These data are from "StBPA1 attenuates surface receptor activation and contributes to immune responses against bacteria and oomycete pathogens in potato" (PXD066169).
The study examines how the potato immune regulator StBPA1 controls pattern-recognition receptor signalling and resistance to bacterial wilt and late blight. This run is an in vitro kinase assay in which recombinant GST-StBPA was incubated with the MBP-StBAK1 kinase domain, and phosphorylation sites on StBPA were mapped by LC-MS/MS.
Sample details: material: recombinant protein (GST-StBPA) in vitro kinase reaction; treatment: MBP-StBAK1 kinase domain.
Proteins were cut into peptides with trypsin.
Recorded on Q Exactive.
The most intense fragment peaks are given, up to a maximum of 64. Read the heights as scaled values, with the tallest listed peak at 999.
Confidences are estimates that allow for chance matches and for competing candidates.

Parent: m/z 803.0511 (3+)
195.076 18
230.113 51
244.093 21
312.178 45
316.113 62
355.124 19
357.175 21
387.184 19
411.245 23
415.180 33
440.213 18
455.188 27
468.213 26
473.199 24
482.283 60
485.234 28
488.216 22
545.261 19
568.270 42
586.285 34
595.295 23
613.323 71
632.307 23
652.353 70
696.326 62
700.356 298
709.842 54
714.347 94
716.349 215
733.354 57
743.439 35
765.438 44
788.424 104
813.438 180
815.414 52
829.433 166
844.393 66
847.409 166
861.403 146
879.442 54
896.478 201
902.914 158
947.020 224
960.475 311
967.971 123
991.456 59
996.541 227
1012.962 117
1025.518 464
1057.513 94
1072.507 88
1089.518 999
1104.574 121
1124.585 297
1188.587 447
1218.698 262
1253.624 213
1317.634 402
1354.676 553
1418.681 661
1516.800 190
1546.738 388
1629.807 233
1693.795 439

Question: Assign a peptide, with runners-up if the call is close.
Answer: TQGGELQFQTEVEM[Oxidation]ISMAVHR 0.95 or TQGGELQFQTEVEMISM[Oxidation]AVHR 0.05
Positional isomers that this scan does not fully resolve.

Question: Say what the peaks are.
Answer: y9 1089.518 | y12 1418.681 | y12-CH4SO 1354.676 | y9-CH4SO 1025.518 | y10 1188.587 | y14 1693.795 | y11 1317.634 | y13 1546.738 | y8 960.475 | y6 700.356 | y10-CH4SO 1124.585 | y14-CH4SO 1629.807 | y11-CH4SO 1253.624 | y8-CH4SO 896.478 | y7 813.438 | y14²⁺ 847.409 | y15-NH3²⁺ 902.914 | b8 861.403 | y16²⁺ 967.971 | b7 714.347 | b10-H2O 1072.507 | y5 613.323 | b8-NH3 844.393 | b7-H2O 696.326 | y4 482.283 | y12²⁺ 709.842 | b2 230.113 | y2 312.178 | b6-H2O 568.270 | b6 586.285 | b5-H2O 455.188 | b5 473.199 | y3 411.245 | GGEL internal 357.175 | GGE internal 244.093 | y9²⁺ 545.261

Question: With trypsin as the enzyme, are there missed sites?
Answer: Zero.